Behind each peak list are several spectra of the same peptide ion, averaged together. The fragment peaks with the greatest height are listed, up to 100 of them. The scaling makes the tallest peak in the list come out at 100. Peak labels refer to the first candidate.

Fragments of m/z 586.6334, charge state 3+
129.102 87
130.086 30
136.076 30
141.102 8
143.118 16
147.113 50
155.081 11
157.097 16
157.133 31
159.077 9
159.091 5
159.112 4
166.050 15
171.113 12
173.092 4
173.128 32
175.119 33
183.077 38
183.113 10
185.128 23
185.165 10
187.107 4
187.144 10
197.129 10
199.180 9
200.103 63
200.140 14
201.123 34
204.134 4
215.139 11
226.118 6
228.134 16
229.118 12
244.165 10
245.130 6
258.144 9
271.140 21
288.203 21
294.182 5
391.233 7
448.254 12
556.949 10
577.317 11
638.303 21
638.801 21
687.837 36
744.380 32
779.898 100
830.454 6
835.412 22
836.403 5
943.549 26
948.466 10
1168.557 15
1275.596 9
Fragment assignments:
- 129.102: y(1)-H2O
- 130.086: y(1)-NH3
- 136.076: immonium Y
- 147.113: y(1)
- 155.081: internal GP
- 157.133: internal AI-CO
- 159.112: internal VS-CO
- 183.077: b(2)-NH3
- 185.128: internal AI
- 187.107: internal VS
- 200.103: b(2)
- 245.130: internal PF
- 271.140: b(3)
- 294.182: y(2)
- 391.233: y(3)
- 448.254: y(4)
- 638.303: y(10)++
- 638.801: y(10)++ 13C
- 687.837: y(11)++
- 744.380: y(12)++
- 779.898: y(13)++
- 835.412: y(14)-NH3++
- 1275.596: y(10)
Best candidate: AQAIVSYREEYGPFK (99%)
Chemical formula: C81H120N20O24
Theoretical neutral mass: 1756.8784 Da
Explained intensity: 61%
Bonds covered: 8 of 14
Species: Escherichia coli

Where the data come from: Source organism: Escherichia coli. Peptide fragmentation: HCD.